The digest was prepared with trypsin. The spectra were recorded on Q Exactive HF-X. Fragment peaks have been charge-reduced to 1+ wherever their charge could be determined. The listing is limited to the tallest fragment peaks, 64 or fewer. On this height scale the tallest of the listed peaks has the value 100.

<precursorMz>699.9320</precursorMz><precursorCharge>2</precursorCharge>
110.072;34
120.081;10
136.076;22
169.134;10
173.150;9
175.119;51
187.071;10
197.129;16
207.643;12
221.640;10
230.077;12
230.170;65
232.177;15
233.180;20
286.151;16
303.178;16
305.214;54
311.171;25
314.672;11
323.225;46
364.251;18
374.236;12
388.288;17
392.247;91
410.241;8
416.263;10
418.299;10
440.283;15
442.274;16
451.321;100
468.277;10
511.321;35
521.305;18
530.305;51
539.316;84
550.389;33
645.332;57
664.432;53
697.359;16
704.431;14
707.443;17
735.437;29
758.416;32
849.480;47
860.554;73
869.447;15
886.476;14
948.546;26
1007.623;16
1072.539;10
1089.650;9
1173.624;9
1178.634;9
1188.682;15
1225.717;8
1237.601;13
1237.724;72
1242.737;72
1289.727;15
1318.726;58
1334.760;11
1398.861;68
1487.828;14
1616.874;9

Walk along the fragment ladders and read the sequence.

Converting the precursor at m/z 699.9320 (2+) to neutral mass gives 1397.849 Da.

y series, C-terminal residue first, counted from water plus a proton (19.018):
y1 451.321: +432.303 = K(+304.21)
y2 550.389: +99.068 = V
y3 664.432: +114.043 = N
y5 860.554: +196.122 = a mass that would fit P + V
y6 1007.623: +147.069 = F
MH+ - last y ion: 391.23 = S with the terminal +304.21

b ladder as read from the N-terminus, with a proton (1.007) as the base:
b1 392.247: +391.240 = S with the terminal +304.21
b2 539.316: +147.069 = F
b4 735.437: +196.121 = a mass that would fit P + V
b5 849.480: +114.043 = N
b6 948.546: +99.066 = V
From the last b ion up to MH+ less water: 432.30 = K(+304.21)

So far the sequence reads (+304.21)-SF[196.121 Da]NVK(+304.21), with masses in place of the unread parts.

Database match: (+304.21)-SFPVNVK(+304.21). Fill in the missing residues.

- PV: calculated 196.121, observed 196.121
Calculated mass 1397.853 Da; observed 1397.849 Da.

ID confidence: confident, 98%
Ion assignments: imm. F at 120.081 | whole tag at 305.214 | int. PVN at 311.171 | a1 at 364.251 | b1 at 392.247 | int. PVNV at 410.241 | y1 at 451.321 | a2 at 511.321 | b2-H2O at 521.305 | b2 at 539.316 | y2 at 550.389 | y3 at 664.432 | a4 at 707.443 | b4 at 735.437 | b5 at 849.480 | y5 at 860.554 | b6 at 948.546 | y6 at 1007.623 | precursor at 1398.861